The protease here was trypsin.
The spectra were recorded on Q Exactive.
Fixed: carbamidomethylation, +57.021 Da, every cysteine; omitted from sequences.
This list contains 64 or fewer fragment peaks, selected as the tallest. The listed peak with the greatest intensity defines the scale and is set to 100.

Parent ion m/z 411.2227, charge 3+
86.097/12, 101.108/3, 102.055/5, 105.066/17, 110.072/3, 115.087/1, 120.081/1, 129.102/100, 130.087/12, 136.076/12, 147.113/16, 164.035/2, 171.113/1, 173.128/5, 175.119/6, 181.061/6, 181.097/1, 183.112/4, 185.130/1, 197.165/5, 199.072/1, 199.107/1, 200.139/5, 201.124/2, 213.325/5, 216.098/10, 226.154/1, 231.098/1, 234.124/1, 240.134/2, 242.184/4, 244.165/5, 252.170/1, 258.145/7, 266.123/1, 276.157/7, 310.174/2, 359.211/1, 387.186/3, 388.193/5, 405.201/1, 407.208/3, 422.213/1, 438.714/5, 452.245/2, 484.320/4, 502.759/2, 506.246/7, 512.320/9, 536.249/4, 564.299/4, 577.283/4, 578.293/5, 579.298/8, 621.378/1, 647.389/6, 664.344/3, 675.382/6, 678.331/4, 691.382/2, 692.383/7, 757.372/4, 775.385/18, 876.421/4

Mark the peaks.
y(1) +K = 147.113, y(2) +E = 276.157, y(3) +E = 405.201, y(4) +T = 506.246, y(5) +A = 577.283, y(6) +T = 678.331, y(7) +P = 775.385, y(7) 2+ = 388.193, y(8) 2+ +K = 452.245, b(2) +SQ = 216.098, y(1)-H2O = 129.102, y(1)-NH3 = 130.087, y(2)-H2O = 258.145, y(3)-H2O = 387.186, y(7)-H2O = 757.372, y(10)-NH3 2+ = 564.299, b(2)-NH3 = 199.072, Imm-L/I = 86.097, Imm-K = 101.108, Imm-E = 102.055

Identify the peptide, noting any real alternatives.
SQLKPTATEEK
How sure: 99%

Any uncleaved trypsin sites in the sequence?
Missed cleavages: none.